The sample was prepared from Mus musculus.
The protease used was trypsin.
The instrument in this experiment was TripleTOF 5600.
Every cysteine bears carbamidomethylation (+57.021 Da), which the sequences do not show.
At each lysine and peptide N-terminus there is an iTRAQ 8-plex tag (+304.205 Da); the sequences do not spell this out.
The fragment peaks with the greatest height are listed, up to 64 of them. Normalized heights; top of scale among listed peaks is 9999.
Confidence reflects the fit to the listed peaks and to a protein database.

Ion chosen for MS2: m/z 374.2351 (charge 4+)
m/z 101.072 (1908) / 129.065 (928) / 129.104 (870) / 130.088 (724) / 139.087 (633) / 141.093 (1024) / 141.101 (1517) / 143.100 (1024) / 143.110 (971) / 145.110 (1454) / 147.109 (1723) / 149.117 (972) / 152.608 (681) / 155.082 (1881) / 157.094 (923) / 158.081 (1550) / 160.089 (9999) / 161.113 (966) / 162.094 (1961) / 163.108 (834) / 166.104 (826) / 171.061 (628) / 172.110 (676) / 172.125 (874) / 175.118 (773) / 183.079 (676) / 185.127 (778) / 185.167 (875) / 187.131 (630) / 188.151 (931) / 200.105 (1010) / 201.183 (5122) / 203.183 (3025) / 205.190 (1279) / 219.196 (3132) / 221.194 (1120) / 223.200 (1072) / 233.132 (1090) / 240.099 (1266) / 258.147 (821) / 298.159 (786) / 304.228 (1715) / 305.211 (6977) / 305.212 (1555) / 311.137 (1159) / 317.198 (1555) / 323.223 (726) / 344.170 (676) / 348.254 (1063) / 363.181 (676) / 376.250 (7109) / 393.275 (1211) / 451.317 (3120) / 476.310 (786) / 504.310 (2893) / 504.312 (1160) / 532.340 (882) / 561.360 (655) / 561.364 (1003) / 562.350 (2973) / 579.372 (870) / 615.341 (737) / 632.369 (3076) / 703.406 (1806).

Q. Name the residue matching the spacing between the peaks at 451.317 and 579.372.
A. Here the gap is 128.055, a match for glutamine (Q) with its residue mass of 128.059.

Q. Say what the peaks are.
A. 451.317 is y(1) +K; 579.372 is y(2) +Q; 376.250 is b(1) +A; 504.310 is b(2) +Q; 632.369 is b(3) +Q; 703.406 is b(4) +A; 561.364 is y(2)-H2O; 562.350 is y(2)-NH3; 615.341 is b(3)-NH3; 348.254 is a(1); 476.310 is a(2); 101.072 is imm. Q; 305.212 is intact tag

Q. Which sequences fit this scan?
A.
- AQQALVQK (almost certain)